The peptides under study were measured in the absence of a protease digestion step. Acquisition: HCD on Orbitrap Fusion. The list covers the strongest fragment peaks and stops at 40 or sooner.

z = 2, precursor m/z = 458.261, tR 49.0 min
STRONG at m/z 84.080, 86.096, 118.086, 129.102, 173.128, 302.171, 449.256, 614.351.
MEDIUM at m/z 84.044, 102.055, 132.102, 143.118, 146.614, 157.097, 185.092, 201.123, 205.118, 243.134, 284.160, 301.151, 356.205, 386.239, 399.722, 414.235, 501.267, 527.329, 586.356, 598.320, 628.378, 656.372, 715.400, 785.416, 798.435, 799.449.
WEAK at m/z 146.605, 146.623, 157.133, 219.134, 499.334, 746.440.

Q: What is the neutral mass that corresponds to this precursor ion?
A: Neutral mass: 914.507 Da; formula: (m/z − 1.00728) × 2.

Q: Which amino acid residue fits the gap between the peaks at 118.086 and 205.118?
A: The gap is 87.032, which matches serine (S), residue mass 87.032.

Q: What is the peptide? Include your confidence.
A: SIKGDIPSV - 99%

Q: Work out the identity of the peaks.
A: 84.08: imm K-NH3 | 86.10: imm L/I | 118.09: y1 | 157.10: int(PS-CO) | 173.13: a2 | 185.09: int(PS) | 201.12: b2 | 205.12: y2 | 284.16: y3-H2O | 301.15: int(KGD) | 302.17: y3 | 356.21: b7++ | 386.24: b4 | 399.72: b8++ | 414.24: int(IKGD) | 449.26: precursor-H2O++ | 501.27: b5 | 586.36: a6 | 614.35: b6 | 715.40: y7 | 798.44: b8

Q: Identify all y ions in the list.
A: y1, y2, y3 and y7.

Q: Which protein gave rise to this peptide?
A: BRCA1-associated RING domain protein 1 (BARD1, Q99728), residues 436 to 444.

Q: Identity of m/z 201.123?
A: m/z 201.123 is due to b2, that is, the first 2 residues (SI), charge 1+.

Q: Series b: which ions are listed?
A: b2, b4, b5, b6, b7 and b8.